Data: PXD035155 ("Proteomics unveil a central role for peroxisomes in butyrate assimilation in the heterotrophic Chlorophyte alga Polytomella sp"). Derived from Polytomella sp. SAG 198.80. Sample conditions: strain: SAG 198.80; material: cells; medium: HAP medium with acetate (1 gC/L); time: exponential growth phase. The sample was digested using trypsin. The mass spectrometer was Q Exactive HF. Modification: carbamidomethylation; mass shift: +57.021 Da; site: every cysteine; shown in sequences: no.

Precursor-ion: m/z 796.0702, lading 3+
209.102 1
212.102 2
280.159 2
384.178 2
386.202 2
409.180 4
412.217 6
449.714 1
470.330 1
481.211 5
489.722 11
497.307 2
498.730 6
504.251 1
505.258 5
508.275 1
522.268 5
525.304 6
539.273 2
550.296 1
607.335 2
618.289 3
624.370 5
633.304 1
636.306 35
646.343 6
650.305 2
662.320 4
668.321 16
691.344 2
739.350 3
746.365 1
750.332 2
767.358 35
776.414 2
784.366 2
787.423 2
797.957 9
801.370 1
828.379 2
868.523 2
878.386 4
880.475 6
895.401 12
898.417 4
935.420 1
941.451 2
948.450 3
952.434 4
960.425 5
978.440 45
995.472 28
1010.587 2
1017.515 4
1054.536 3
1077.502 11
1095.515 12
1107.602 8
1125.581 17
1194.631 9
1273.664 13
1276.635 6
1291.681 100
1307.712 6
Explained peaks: 209.10 -> b2, 384.18 -> b7^2, 386.20 -> y3-18, 409.18 -> b4, 412.22 -> internal PSLN, 489.72 -> b9-18^2, 498.73 -> b9^2, 504.25 -> b5-18, 505.26 -> y4, 522.27 -> b5, 525.30 -> internal PSLNI, 618.29 -> b6-18, 624.37 -> internal PSLNIV, 636.31 -> b6, 646.34 -> y11^2, 650.31 -> y5-18, 668.32 -> y5, 878.39 -> b8-17, 880.48 -> y7, 895.40 -> b8, 978.44 -> b9-18, 1077.50 -> b10-18, 1095.52 -> b10, 1107.60 -> y9, 1194.63 -> y10, 1273.66 -> y11-18, 1291.68 -> y11
Proposed peptide: HAAELNMQTVPSLNIVYTEQK
Confidence in the match: 99%
Elemental formula: C104H168N28O34S; Precursor error: -4.6 ppm; Matched intensity: 66%; Bond coverage: 13 of 20; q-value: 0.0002; Protein: sulfate adenylyltransferase (PPAR00522_LOCUS951, A0A7S0UMV0); Order not shown by the fragments: H1-A2, A3-E4, L13-N14, I15-V16, T18-K21